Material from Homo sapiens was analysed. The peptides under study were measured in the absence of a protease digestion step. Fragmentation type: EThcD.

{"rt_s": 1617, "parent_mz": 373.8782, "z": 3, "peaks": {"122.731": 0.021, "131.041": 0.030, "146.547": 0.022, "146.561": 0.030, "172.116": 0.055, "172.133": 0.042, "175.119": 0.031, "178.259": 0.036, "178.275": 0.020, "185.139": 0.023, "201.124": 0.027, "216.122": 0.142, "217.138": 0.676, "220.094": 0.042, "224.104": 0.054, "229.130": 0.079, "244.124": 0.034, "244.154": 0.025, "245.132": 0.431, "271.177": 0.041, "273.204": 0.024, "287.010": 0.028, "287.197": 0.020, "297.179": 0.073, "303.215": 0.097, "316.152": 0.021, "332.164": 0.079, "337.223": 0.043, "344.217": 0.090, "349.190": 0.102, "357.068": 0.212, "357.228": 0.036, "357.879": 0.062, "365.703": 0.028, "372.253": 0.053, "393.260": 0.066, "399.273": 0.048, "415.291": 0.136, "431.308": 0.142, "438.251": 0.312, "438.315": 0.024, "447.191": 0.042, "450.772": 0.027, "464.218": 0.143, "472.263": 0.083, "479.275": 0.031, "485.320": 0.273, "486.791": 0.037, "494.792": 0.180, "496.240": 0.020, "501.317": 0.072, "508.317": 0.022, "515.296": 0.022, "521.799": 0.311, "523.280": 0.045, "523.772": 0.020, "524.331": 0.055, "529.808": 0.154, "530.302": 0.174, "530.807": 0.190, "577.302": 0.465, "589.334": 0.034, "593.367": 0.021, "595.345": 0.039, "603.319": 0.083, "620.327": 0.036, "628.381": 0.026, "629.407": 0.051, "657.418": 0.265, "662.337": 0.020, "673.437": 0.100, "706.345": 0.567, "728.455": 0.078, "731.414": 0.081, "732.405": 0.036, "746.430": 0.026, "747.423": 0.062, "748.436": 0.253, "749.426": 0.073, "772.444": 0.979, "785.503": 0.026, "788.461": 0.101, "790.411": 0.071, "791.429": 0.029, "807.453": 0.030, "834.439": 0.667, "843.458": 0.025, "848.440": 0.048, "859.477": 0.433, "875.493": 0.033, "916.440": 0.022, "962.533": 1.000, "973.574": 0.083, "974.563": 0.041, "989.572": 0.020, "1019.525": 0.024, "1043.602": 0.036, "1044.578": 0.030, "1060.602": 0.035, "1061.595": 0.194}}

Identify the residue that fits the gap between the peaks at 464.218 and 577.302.
Observed 113.084, residue mass 113.084, matched to leucine or isoleucine (L/I).

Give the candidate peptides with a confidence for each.
MISDIEKKR, probability 99%

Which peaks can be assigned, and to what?
175.119,y1
303.215,y2
431.308,y3
673.437,y5
337.223,y5++
788.461,y6
875.493,y7
438.251,y7++
494.792,y8++
287.197,z2
415.291,z3
657.418,z5
772.444,z6
859.477,z7
245.132,b2
332.164,b3
447.191,b4
349.190,c3
464.218,c4
577.302,c5
706.345,c6
834.439,c7
962.533,c8
973.574,z8+H
217.138,a2
201.124,int(IS)
316.152,int(ISD)

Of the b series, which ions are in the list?
b2, b3 and b4.

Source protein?
Centromere protein U (CENPU, Q71F23), residues 309 to 317.